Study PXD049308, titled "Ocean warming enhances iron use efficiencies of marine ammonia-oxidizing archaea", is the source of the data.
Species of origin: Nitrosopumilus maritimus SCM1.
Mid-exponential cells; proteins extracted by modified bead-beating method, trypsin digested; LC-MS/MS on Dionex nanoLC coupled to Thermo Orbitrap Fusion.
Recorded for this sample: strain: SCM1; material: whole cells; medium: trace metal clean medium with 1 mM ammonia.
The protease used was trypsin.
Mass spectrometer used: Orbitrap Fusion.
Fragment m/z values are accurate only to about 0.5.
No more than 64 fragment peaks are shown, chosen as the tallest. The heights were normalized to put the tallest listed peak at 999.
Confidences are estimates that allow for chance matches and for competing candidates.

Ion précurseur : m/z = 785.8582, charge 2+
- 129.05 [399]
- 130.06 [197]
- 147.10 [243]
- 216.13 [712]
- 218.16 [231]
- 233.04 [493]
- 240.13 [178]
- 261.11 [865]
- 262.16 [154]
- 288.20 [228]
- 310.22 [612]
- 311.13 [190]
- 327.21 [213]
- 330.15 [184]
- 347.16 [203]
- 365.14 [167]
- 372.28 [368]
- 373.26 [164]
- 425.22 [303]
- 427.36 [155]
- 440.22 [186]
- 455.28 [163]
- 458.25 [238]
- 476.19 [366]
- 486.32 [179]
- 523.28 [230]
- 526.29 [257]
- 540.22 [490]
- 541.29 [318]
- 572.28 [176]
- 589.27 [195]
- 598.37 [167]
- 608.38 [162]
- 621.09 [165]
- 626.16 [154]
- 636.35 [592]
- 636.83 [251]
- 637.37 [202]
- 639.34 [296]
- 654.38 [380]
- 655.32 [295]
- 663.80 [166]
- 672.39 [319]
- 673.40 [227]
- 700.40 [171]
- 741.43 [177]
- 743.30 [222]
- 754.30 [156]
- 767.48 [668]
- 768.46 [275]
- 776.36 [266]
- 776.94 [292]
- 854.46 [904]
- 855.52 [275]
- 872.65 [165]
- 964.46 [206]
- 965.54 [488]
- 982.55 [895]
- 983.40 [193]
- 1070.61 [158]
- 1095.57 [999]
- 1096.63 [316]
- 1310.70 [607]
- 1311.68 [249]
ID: MESQLQSQVDDYK (secure, 99%)
PTMs: none
Calculated mass: 1569.6981 Da
Precursor error: +2.4 ppm
Backbone bonds with an ion: 10 of 12
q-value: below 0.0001
Residues whose order the peaks leave open: M1-E2, S3-Q4
Assigned peaks:
- 129.05: y(1)-H2O
- 147.10: y(1)
- 233.04: a(2)
- 261.11: b(2)
- 310.22: y(2)
- 330.15: b(3)-H2O
- 425.22: y(3)
- 458.25: b(4)-H2O
- 476.19: b(4)
- 523.28: y(4)-NH3
- 540.22: y(4)
- 572.28: b(5)-NH3
- 589.27: b(5)
- 639.34: y(5)
- 700.40: b(6)-NH3
- 767.48: y(6)
- 768.46: y(6) 13C
- 776.94: precursor-H2O 2+
- 854.46: y(7)
- 855.52: y(7) 13C
- 964.46: y(8)-H2O
- 982.55: y(8)
- 983.40: y(8) 13C
- 1095.57: y(9)
- 1096.63: y(9) 13C
- 1310.70: y(11)
- 1311.68: y(11) 13C